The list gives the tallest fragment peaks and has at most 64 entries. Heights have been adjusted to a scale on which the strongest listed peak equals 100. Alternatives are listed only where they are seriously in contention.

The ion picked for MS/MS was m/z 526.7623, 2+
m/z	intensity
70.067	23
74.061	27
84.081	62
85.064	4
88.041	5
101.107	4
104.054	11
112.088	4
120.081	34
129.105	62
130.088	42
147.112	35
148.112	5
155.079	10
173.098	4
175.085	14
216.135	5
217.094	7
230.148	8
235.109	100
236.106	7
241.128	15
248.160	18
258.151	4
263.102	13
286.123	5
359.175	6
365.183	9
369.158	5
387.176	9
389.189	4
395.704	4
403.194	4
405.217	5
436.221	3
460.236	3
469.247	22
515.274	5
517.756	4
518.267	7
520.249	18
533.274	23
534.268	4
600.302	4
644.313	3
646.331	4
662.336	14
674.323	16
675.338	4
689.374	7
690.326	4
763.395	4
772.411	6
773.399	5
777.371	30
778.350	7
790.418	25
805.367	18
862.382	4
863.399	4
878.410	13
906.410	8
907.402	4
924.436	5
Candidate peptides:
  DFTRPGMTK, 99%
Modified residues: none; Theoretical neutral mass: 1051.5121 Da; Error: -1.9 ppm; Share of listed intensity explained: 81%; Bond coverage: 8 of 8; Observed mass: 1051.510 Da; Termini: one end was not made by the enzyme; Order not fixed by the main ion series: none
Assignments: 147.112 [y1], 248.160 [y2], 436.221 [y4], 533.274 [y5], 689.374 [y6], 790.418 [y7], 469.247 [y8^2], 263.102 [b2], 520.249 [b4], 674.323 [b6], 805.367 [b7], 906.410 [b8], 129.105 [y1-H2O], 130.088 [y1-NH3], 230.148 [y2-H2O], 772.411 [y7-H2O], 773.399 [y7-NH3], 460.236 [y8-H2O^2], 88.041 [a1], 235.109 [a2], 646.331 [a6], 777.371 [a7], 878.410 [a8], 517.756 [parent-H2O^2], 155.079 [int. PG], 258.151 [int. TR], 286.123 [int. PGM], 405.217 [int. FTR], 70.067 [imm P], 74.061 [imm T], 84.081 [imm K-NH3], 101.107 [imm K], 104.054 [imm M], 112.088 [imm R-NH3], 120.081 [imm F], 148.112 [y1 isotope], 534.268 [y5 isotope], 675.338 [b6 isotope], 907.402 [b8 isotope]

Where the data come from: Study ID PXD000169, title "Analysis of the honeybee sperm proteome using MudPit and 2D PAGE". The specimen is from Apis mellifera. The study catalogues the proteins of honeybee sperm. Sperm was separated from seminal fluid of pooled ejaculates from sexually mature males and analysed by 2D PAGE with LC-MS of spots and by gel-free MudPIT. The sample: material: sperm; time: adult male, 2-3 weeks after emergence; method: MudPIT, strong cation exchange then C18, Agilent QTOF. The digestion used trypsin.